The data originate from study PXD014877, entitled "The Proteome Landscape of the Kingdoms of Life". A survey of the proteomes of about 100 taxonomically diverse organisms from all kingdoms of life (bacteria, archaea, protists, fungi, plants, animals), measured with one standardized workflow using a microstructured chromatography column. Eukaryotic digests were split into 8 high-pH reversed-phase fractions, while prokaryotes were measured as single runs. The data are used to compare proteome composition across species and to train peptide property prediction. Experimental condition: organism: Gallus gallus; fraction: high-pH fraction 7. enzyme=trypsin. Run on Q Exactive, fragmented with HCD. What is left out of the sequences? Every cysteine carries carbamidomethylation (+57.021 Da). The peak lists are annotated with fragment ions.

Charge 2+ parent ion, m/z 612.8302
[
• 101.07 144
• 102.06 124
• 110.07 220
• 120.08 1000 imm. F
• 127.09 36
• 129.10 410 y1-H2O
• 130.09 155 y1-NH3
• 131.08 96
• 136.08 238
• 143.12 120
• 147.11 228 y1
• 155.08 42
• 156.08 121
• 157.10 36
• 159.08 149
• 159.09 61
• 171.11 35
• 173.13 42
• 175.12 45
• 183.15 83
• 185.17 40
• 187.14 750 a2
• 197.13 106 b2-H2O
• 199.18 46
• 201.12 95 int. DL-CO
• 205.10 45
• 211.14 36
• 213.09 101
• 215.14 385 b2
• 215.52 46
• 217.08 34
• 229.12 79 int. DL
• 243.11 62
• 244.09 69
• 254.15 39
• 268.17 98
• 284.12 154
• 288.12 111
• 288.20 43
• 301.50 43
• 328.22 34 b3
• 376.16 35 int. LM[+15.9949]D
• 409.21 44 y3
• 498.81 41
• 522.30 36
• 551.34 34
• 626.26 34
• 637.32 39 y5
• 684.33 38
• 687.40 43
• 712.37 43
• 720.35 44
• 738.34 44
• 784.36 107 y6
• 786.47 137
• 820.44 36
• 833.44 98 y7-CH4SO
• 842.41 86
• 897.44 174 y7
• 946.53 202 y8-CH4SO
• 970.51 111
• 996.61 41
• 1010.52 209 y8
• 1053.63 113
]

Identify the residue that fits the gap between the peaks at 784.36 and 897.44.
Subtraction gives 113.08, which matches the residue mass of leucine or isoleucine (L/I) (113.08).

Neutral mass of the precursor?
Using (m/z − 1.00728) × 2, the mass is 1223.646 Da.

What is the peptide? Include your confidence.
TIILM[+15.9949]DLFDK
Conf.: very strong

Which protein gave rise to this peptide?
Long-chain-fatty-acid--CoA ligase (ACSL5, A0A8V0ZC41, Gallus gallus), residues 208 to 217 (other genes whose proteins hold it: 1).

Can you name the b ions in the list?
b2 and b3.